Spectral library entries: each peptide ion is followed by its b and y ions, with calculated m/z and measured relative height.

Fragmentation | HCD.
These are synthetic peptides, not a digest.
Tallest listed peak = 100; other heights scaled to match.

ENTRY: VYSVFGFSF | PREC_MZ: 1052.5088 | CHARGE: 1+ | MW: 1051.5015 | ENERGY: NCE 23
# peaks
604.277		100 <y5+>
800.398		54 <b7+>
790.377		36 <y7+>
596.308		32 <b5+>
653.329		32 <b6+>
703.345		25 <y6+>
449.239		18 <b4+>
350.171		15 <b3+>
253.118		11 <y2+>
400.187		9 <y3+>
END

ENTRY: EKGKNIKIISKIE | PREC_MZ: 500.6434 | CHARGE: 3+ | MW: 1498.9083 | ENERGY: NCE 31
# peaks
621.893		100 <y11++>
589.356		70 <y5+>
148.060		63 <y1+>
702.440		60 <y6+>
476.271		57 <y4+>
261.145		35 <y2+>
620.393		28 <b11++>
456.287		17 <b8++>
389.239		15 <y3+>
399.745		15 <b7++>
415.771		13 <y7++>
676.935		13 <b12++>
670.388		12 <b6+>
351.723		10 <y6++>
529.334		10 <y9++>
830.535		10 <y7+>
512.829		7 <b9++>
685.940		7 <y12++>
798.483		5 <b7+>
258.145		3 <b2+>
295.181		3 <y5++>
593.382		3 <y10++>
911.567		3 <b8+>
1024.651		2 <b9+>
END

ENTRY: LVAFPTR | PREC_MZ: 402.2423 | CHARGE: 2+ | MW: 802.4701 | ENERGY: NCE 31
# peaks
591.325		100 <y5+>
213.160		21 <b2+>
373.219		20 <y3+>
520.288		15 <y4+>
690.393		12 <y6+>
175.119		9 <y1+>
284.197		4 <b3+>
END

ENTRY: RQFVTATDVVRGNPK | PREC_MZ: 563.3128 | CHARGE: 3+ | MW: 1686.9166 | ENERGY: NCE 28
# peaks
722.886		100 <b13++>
385.238		50 <y7++>
244.166		33 <y2+>
919.463		17 <b8+>
END

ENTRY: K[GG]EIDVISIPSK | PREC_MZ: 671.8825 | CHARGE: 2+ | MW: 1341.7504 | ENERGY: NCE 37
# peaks
331.198		100 <y3+>
234.145		27 <y2+>
147.113		18 <y1+>
485.272		12 <b3+>
699.367		12 <b5+>
372.188		10 <b2+>
531.314		7 <y5+>
971.577		7 <y9+>
644.398		6 <y6+>
858.493		6 <y8+>
600.299		5 <b4+>
812.451		5 <b6+>
1100.620		5 <y10+>
444.282		4 <y4+>
743.466		4 <y7+>
899.483		4 <b7+>
1012.567		2 <b8+>
END